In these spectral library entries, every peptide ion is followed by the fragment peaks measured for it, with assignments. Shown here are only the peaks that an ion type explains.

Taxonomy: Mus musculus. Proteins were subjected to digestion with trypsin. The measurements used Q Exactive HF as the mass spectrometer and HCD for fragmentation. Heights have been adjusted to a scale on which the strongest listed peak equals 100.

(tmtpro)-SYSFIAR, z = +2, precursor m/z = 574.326
120.081 53 imm. F
136.076 18 imm. Y
158.092 33 y1-NH3
175.119 100 y1
229.130 12 y2-NH3
235.108 7 int. SF
246.156 15 y2
305.214 28 whole tag
359.241 8 y3
392.246 17 b1
555.311 12 b2
614.346 8 a3
624.332 22 b3-H2O
642.342 41 b3
756.406 8 y6
761.415 19 a4
771.402 15 b4-H2O
789.410 38 b4
Est. probability: 99%